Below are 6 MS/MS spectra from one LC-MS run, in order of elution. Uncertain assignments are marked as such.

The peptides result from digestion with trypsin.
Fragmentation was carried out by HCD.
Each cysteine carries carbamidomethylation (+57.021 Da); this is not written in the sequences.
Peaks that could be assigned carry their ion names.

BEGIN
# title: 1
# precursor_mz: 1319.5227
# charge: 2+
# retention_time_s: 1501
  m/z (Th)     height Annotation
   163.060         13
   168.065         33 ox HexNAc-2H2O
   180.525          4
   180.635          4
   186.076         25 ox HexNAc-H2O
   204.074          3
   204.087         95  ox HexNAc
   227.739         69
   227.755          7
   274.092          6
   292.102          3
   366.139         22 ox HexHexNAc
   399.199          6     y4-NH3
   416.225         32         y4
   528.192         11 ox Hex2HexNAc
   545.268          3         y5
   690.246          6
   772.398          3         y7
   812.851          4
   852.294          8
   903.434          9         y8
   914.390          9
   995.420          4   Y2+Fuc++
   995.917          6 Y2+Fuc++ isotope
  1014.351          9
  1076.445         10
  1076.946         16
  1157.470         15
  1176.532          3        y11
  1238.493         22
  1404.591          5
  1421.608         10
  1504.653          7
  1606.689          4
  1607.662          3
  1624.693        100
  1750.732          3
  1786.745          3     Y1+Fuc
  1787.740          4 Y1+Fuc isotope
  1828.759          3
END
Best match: M[+15.9949]NGTDMNLEPGSR plus an N-glycan near 1200 Da; its composition is open
Reliability: good, 90%

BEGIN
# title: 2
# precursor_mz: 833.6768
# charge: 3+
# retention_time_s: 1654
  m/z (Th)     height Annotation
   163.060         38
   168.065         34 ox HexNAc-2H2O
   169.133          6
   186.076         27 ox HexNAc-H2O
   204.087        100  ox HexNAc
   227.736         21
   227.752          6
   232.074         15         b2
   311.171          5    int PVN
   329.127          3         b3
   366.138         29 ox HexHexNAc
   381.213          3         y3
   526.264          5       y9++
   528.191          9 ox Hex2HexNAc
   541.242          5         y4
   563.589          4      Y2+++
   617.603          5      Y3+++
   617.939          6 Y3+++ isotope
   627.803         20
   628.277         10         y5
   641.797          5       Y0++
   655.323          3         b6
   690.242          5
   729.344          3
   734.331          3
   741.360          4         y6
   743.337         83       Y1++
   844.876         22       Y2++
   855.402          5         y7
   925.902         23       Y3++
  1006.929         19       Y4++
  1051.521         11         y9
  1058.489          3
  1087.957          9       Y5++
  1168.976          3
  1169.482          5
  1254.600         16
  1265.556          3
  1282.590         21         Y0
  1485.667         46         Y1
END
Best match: CAPVN[+1216.4229]ISCYAK
Reliability: good, 90%
Chemical formula: C100H163N17O52S2 | Explained intensity: 79%

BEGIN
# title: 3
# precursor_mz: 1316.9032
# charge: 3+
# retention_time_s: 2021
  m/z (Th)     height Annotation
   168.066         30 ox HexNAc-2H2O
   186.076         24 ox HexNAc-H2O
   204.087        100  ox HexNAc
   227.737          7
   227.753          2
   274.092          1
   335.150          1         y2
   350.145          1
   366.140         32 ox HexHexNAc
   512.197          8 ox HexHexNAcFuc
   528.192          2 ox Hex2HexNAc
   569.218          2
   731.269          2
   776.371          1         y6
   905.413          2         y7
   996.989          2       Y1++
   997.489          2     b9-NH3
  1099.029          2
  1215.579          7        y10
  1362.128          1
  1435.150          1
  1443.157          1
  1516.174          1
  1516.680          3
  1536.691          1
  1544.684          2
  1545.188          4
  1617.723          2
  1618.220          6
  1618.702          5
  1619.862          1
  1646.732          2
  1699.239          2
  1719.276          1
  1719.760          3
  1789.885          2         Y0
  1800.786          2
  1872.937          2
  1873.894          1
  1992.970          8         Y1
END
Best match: FLNVTPNVEVNVECR carrying about 2159 Da of N-glycan of unsettled composition
Reliability: good, 90%

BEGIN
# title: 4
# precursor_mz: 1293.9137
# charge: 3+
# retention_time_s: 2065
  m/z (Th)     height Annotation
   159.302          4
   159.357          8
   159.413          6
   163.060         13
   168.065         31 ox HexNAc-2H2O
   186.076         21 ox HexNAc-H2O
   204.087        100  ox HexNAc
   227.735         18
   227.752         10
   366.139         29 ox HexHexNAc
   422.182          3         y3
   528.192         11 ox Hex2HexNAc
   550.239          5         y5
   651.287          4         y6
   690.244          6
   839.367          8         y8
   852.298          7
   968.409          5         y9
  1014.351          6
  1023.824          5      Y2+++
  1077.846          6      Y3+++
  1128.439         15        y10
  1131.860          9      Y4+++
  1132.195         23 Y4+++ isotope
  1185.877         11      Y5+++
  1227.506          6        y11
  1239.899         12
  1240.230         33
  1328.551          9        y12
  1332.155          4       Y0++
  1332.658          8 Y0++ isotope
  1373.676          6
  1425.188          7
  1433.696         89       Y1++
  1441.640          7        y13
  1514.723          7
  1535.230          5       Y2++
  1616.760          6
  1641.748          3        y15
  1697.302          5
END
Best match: WLNRPQN[+1216.4229]ISILTVCESTTGACSR
Reliability: good, 90%
Chemical formula: C157H259N37O72S2 | Explained intensity: 73%

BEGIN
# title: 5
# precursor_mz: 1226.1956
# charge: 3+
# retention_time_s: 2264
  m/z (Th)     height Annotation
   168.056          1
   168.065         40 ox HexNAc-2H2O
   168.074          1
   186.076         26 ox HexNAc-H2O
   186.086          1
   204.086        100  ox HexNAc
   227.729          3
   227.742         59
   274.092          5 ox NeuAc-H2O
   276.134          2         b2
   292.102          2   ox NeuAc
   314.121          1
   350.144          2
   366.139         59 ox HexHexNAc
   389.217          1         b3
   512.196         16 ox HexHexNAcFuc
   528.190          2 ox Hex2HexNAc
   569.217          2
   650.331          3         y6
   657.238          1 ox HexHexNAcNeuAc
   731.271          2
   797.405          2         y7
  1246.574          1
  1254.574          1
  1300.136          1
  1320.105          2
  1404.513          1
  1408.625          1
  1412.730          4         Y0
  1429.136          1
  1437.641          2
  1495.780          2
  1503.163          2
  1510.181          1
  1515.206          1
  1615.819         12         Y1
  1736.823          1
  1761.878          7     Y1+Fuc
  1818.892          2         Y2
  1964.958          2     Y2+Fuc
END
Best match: FQLLN[+2262.8143]FSSSELK at M+1
Reliability: good, 90%
Chemical formula: C152H243N21O82 | Explained intensity: 76%

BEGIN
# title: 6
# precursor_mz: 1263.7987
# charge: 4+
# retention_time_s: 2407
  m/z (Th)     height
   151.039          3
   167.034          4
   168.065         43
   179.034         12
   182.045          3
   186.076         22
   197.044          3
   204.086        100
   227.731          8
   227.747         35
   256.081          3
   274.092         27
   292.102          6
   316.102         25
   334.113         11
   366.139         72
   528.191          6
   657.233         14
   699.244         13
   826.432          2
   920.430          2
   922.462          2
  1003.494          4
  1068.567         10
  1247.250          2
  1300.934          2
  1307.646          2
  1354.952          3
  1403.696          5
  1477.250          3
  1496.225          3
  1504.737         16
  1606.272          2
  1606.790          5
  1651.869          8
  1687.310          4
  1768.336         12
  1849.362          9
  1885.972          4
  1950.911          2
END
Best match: none found